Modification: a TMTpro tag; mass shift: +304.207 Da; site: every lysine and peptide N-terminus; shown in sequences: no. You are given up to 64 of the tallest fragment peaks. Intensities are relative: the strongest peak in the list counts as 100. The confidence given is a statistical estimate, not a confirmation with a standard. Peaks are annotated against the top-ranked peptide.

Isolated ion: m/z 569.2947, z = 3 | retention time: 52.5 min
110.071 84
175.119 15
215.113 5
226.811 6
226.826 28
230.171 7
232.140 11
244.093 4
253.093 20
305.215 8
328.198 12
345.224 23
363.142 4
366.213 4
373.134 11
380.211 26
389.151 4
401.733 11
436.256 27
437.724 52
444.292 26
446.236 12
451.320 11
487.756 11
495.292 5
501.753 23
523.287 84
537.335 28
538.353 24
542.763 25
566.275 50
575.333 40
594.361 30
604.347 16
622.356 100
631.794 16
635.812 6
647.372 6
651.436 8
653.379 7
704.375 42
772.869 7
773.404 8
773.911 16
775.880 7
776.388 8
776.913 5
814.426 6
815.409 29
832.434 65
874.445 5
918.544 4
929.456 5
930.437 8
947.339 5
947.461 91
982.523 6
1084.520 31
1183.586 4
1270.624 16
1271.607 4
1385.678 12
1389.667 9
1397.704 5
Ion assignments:
m/z 110.071: imm H
m/z 175.119: y_1
m/z 215.113: y_2-NH3
m/z 232.140: y_2
m/z 244.093: internal DQ
m/z 253.093: internal HD
m/z 305.215: tag ion
m/z 328.198: y_3-NH3
m/z 345.224: y_3
m/z 373.134: internal DQE
m/z 380.211: b_4++
m/z 389.151: internal QEM
m/z 436.256: b_1
m/z 437.724: b_5++
m/z 444.292: y_4
m/z 495.292: a_2
m/z 501.753: b_6++
m/z 523.287: b_2
m/z 542.763: y_9++
m/z 566.275: b_7++
m/z 575.333: y_5
m/z 594.361: a_3
m/z 604.347: b_3-H2O
m/z 622.356: b_3
m/z 631.794: b_8++
m/z 635.812: y_11++
m/z 704.375: y_6
m/z 814.426: y_7-H2O
m/z 815.409: y_7-NH3
m/z 832.434: y_7
m/z 874.445: b_5
m/z 929.456: y_8-H2O
m/z 930.437: y_8-NH3
m/z 947.461: y_8
m/z 1084.520: y_9
m/z 1183.586: y_10
m/z 1270.624: y_11
Proposed peptide: MSVHDQEMVIGR
Certainty: near certain
Modifications: only the fixed ones | Precursor error: +0.6 ppm | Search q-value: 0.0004 | Stretches of unproven order: none

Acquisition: Proteins were subjected to digestion with trypsin. Analysis was carried out on Orbitrap Fusion Lumos.